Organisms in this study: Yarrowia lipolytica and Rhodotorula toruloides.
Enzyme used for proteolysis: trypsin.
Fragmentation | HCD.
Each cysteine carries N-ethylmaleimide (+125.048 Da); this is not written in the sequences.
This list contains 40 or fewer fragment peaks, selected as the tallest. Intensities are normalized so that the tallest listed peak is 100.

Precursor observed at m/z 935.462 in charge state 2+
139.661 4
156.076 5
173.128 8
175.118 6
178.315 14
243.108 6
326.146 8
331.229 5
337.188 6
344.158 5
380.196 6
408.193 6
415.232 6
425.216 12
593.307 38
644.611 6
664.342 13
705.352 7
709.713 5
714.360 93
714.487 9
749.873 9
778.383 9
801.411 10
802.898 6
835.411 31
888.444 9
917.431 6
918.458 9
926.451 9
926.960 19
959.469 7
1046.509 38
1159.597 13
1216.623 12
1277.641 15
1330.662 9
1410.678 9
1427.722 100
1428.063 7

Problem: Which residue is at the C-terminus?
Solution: Arginine (R)

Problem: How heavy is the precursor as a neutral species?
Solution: Applying (m/z − 1.00728) × 2 yields 1868.909 Da.

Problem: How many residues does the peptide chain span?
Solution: 19 residues.

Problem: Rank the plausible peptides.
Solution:
1) TVNGAPNGISASHAPSFSR | 0.99

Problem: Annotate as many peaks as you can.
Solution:
1427.722  y14
714.360  y14++
593.307  y5
1046.509  y10
835.411  y17++
926.960  precursor-NH3++
1277.641  b14
1159.597  y11
664.342  y6
1216.623  y12
425.216  b5-H2O
801.411  y7
926.451  precursor-H2O++
888.444  y8
1410.678  y14-NH3
1330.662  y13
778.383  y16++
749.873  y15++
173.128  a2
705.352  y14-H2O++
959.469  y9
175.118  y1

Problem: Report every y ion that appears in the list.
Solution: y1, y5, y6, y7, y8, y9, y10, y11, y12, y13, y14, y15, y16 and y17.

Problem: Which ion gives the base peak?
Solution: m/z 1427.722 = y14; the last 14 residues (PNGISASHAPSFSR), charge 1+.

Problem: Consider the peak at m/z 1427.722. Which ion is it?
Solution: The peak at m/z 1427.722 is assigned to y14, which represents the last 14 residues (PNGISASHAPSFSR), charge 1+.